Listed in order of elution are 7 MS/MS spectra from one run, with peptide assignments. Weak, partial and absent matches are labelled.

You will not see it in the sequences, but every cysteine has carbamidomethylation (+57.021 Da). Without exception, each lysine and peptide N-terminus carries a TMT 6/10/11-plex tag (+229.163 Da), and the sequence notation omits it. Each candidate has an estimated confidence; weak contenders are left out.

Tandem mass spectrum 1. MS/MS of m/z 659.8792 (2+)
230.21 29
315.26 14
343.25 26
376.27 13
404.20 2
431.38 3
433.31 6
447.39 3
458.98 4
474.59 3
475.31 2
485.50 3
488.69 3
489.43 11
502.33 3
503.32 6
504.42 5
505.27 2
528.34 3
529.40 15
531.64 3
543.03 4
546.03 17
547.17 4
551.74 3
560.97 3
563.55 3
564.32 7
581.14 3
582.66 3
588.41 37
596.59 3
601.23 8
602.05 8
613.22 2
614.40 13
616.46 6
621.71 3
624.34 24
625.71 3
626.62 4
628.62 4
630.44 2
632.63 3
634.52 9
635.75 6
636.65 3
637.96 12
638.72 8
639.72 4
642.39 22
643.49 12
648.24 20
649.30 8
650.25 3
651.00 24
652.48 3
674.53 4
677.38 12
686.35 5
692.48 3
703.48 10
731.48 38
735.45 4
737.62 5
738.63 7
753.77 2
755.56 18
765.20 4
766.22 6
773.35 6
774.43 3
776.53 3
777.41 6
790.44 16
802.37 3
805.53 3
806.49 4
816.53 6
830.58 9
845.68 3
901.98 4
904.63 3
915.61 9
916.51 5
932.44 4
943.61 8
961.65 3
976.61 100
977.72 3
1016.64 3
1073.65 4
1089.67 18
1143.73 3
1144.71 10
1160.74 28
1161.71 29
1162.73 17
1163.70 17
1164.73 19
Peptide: IWLLCTGAR
Match confidence: 99%
Could also be: nothing close
Formula: C57[13C]4H100N15[15N]O14S; Mass error: +0.6 ppm; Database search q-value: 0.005; Specificity: one end was not made by the enzyme
Matched peaks: 404.20 is y(4); 564.32 is y(5); 677.38 is y(6); 790.44 is y(7); 976.61 is y(8); 343.25 is b(1); 529.40 is b(2); 642.39 is b(3); 755.56 is b(4); 915.61 is b(5); 1016.64 is b(6); 1073.65 is b(7); 1144.71 is b(8); 737.62 is b(4)-H2O; 315.26 is a(1); 614.40 is a(3); 651.00 is prec-H2O(2+); 643.49 is b(3)+i; 916.51 is b(5)+i; 977.72 is y(8)+i

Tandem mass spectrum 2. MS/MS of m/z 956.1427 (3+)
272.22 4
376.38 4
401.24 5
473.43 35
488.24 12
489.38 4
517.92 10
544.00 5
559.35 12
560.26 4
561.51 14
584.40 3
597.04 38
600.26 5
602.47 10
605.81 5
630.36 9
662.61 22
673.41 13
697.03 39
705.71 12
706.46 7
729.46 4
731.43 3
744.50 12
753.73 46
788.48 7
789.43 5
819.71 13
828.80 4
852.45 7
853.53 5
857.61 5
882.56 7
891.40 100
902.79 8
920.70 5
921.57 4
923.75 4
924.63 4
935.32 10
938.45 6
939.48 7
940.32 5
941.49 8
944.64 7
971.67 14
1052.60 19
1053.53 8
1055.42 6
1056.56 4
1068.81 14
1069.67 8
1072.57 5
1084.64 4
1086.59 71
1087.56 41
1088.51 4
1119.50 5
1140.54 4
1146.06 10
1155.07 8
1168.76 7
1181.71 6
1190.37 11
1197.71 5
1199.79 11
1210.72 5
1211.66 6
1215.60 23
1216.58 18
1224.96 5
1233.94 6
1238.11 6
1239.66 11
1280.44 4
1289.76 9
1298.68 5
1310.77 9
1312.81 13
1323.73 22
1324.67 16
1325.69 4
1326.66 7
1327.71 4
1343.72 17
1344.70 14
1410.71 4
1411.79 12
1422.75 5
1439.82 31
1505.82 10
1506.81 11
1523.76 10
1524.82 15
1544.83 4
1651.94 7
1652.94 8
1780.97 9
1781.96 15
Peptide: SQMEFSISALSIQEPSNGTAASEPR
Match confidence: 99%
Could also be: nothing close
Formula: C118[13C]4H197N32[15N]O44S; Mass error: +1.6 ppm; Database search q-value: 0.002
Matched peaks: 272.22 is y(2); 401.24 is y(3); 488.24 is y(4); 559.35 is y(5); 630.36 is y(6); 731.43 is y(7); 788.48 is y(8); 1086.59 is y(11); 544.00 is y(11)(2+); 1215.60 is y(12); 1343.72 is y(13); 1146.06 is y(22)(2+); 1211.66 is y(23)(2+); 852.45 is b(5); 939.48 is b(6); 1052.60 is b(7); 1210.72 is b(9); 1323.73 is b(10); 662.61 is b(10)(2+); 1410.71 is b(11); 1523.76 is b(12); 1651.94 is b(13); 1780.97 is b(14); 891.40 is b(14)(2+); 1068.81 is b(18)(2+); 1190.37 is b(21)(2+); 1326.66 is y(13)-NH3; 1072.57 is y(21)-H2O(2+); 1505.82 is b(12)-H2O; 1506.81 is b(12)-NH3; 753.73 is b(12)-H2O(2+); 489.38 is y(4)+i; 560.26 is y(5)+i; 853.53 is b(5)+i; 940.32 is b(6)+i; 1053.53 is b(7)+i; 1087.56 is y(11)+i; 1216.58 is y(12)+i; 1324.67 is b(10)+i; 1327.71 is y(13)-NH3+i; 1344.70 is y(13)+i; 1652.94 is b(13)+i

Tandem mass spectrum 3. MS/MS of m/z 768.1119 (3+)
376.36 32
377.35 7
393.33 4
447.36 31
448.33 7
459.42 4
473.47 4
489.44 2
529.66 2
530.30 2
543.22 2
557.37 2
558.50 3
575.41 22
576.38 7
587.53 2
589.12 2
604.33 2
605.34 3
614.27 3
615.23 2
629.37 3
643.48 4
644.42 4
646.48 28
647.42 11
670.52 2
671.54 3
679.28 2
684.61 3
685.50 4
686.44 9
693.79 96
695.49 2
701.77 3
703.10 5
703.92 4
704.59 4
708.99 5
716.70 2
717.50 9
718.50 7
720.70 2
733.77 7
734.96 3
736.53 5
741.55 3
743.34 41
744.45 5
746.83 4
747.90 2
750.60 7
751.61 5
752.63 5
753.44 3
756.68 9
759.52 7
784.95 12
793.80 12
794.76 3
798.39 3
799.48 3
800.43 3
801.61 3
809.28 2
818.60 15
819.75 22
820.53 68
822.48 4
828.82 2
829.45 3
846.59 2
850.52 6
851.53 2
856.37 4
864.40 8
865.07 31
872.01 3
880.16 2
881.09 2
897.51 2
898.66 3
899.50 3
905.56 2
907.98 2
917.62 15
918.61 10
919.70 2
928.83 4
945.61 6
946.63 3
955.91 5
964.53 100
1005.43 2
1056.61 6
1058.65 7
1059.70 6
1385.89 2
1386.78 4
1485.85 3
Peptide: YPN[Deamidated]LQVIGGNVVTAAQAK
Match confidence: 95%
Could also be: nothing close
Formula: C98[13C]8H174N24[15N]2O30; Mass error: +1.8 ppm
Matched peaks: 376.36 is y(1); 447.36 is y(2); 575.41 is y(3); 646.48 is y(4); 717.50 is y(5); 818.60 is y(6); 917.62 is y(7); 393.33 is b(1); 605.34 is b(3); 846.59 is b(5); 945.61 is b(6); 1058.65 is b(7); 1385.89 is b(11); 693.79 is b(11)(2+); 743.34 is b(12)(2+); 793.80 is b(13)(2+); 864.40 is b(15)(2+); 377.35 is y(1)+i; 448.33 is y(2)+i; 576.38 is y(3)+i; 647.42 is y(4)+i; 918.61 is y(7)+i

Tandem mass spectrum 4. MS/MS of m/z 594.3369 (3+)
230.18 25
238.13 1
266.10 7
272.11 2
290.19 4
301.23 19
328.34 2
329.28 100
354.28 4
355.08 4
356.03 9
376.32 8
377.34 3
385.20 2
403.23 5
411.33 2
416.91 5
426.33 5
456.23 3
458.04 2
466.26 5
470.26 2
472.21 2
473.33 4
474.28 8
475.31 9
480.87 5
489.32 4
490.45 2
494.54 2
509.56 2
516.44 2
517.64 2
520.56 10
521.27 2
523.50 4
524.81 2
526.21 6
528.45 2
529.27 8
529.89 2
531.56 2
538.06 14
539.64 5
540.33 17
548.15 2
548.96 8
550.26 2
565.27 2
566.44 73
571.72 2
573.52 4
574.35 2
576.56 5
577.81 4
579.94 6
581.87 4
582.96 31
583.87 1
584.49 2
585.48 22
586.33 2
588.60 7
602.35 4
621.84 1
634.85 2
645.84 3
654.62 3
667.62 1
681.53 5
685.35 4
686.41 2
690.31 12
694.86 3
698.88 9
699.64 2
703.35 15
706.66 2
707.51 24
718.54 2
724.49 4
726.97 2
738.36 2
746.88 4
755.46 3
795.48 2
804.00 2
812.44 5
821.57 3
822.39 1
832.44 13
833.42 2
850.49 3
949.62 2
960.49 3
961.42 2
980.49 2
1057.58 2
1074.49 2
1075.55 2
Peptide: VPPAINQFT[Dehydrated]QALDR
Match confidence: 55%
Could also be: nothing close
Matched peaks: 290.19 is y(2); 403.23 is y(3); 474.28 is y(4); 602.35 is y(5); 685.35 is y(6); 832.44 is y(7); 416.91 is y(7)(2+); 960.49 is y(8); 480.87 is y(8)(2+); 1074.49 is y(9); 538.06 is y(9)(2+); 726.97 is y(13)(2+); 329.28 is b(1); 426.33 is b(2); 523.50 is b(3); 707.51 is b(5); 821.57 is b(6); 949.62 is b(7); 475.31 is b(7)(2+); 690.31 is b(11)(2+); 804.00 is b(13)(2+); 585.48 is y(10)-H2O(2+); 301.23 is a(1); 566.44 is a(4); 686.41 is y(6)+i; 822.39 is b(6)+i; 833.42 is y(7)+i; 1075.55 is y(9)+i

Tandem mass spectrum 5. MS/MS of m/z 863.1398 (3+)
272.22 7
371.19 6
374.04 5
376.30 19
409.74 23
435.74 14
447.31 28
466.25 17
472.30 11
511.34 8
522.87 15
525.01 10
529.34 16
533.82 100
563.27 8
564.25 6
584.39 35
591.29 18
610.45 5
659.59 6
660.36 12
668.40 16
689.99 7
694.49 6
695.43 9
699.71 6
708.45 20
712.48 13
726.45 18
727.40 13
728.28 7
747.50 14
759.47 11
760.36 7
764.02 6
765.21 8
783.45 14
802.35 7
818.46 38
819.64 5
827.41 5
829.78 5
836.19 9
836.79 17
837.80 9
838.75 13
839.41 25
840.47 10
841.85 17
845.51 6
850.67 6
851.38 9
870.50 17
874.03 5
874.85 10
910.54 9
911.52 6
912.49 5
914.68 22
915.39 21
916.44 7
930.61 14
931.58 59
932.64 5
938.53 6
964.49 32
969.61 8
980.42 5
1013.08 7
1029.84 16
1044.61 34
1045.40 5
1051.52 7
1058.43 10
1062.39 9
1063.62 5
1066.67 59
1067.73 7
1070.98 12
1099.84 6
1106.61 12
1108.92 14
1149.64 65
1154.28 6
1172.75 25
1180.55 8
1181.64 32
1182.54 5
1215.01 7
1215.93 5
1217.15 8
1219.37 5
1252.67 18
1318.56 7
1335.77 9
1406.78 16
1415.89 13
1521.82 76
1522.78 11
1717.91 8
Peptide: NQFQALLQYADPVSAQHAK
Match confidence: 99%
Could also be: nothing close
Formula: C111[13C]8H185N29[15N]2O33; Mass error: +0.6 ppm; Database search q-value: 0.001; Specificity: one end was not made by the enzyme
Matched peaks: 376.30 is y(1); 447.31 is y(2); 584.39 is y(3); 712.48 is y(4); 783.45 is y(5); 870.50 is y(6); 435.74 is y(6)(2+); 969.61 is y(7); 1066.67 is y(8); 533.82 is y(8)(2+); 1181.64 is y(9); 1252.67 is y(10); 1415.89 is y(11); 708.45 is y(11)(2+); 1058.43 is y(17)(2+); 472.30 is b(2); 747.50 is b(4); 818.46 is b(5); 409.74 is b(5)(2+); 931.58 is b(6); 1044.61 is b(7); 522.87 is b(7)(2+); 1172.75 is b(8); 1335.77 is b(9); 668.40 is b(9)(2+); 1406.78 is b(10); 1521.82 is b(11); 1717.91 is b(13); 938.53 is b(15)(2+); 1070.98 is b(17)(2+); 1106.61 is b(18)(2+); 694.49 is y(4)-H2O; 850.67 is b(13)-H2O(2+); 591.29 is y(9)(2+) or a(3); 819.64 is b(5)+i; 932.64 is b(6)+i; 1067.73 is y(8)+i; 1182.54 is y(9)+i; 1522.78 is b(11)+i

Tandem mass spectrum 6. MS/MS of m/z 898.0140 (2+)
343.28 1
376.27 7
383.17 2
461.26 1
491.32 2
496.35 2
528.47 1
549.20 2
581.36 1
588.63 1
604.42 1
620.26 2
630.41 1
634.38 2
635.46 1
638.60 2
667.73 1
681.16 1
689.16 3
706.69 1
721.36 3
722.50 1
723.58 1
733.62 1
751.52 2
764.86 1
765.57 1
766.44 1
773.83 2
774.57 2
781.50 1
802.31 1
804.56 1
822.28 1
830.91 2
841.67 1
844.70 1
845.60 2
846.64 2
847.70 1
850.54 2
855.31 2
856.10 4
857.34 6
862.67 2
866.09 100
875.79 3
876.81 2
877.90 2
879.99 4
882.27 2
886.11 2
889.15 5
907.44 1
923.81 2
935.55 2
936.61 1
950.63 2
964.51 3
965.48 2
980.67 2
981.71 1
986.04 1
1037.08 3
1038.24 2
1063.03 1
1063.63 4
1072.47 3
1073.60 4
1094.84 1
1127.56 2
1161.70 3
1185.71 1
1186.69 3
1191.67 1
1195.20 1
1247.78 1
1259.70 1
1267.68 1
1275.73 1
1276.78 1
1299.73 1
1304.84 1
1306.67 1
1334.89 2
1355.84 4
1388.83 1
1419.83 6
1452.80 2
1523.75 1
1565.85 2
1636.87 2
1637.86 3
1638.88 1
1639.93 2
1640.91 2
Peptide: INAGM[Oxidation]LAQFIDK
Match confidence: 90%
Could also be: nothing close
Formula: C75[13C]8H137N17[15N]2O22S; Mass error: +1.1 ppm; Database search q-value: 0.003
Matched peaks: 376.27 is y(1); 1063.63 is y(7); 634.38 is y(9)(2+); 1452.80 is y(11); 845.60 is b(6); 1419.83 is b(11); 889.15 is prec-H2O(2+)

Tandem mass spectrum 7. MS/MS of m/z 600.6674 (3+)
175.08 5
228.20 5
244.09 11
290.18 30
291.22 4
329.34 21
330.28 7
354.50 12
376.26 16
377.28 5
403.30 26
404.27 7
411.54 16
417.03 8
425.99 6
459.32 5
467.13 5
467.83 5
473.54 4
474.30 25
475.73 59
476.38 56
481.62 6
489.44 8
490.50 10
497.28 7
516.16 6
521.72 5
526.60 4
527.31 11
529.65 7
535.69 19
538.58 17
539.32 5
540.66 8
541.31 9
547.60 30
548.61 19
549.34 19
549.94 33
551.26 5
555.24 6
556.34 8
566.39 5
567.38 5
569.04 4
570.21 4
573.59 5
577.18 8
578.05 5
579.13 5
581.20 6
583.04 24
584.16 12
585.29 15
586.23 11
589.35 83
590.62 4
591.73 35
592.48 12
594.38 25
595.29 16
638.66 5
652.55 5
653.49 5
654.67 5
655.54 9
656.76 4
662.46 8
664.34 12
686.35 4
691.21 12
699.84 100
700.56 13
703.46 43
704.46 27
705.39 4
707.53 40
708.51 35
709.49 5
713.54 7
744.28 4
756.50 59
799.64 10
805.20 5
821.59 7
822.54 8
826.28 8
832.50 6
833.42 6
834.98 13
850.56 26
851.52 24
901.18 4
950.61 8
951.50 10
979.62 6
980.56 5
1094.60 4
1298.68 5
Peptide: VPPAIN[Deamidated]QFTQALDR
Match confidence: 55%
Could also be: VPPAINQ[Deamidated]FTQALDR, 40%
These differ only in where the modification sits.
Matched peaks, taking the likeliest candidate: 175.08 is y(1); 290.18 is y(2); 403.30 is y(3); 474.30 is y(4); 703.46 is y(6); 850.56 is y(7); 425.99 is y(7)(2+); 547.60 is y(9)(2+); 329.34 is b(1); 594.38 is b(4); 707.53 is b(5); 354.50 is b(5)(2+); 822.54 is b(6); 950.61 is b(7); 475.73 is b(7)(2+); 549.34 is b(8)(2+); 664.34 is b(10)(2+); 699.84 is b(11)(2+); 585.29 is y(5)-NH3; 686.35 is y(6)-NH3; 832.50 is y(7)-H2O; 404.27 is y(3)+i

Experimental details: The sample material stems from Homo sapiens. The protease here was trypsin. Instrument and fragmentation method: Orbitrap Fusion Lumos, CID. MS2 resolution: low (0.5 m/z tolerance).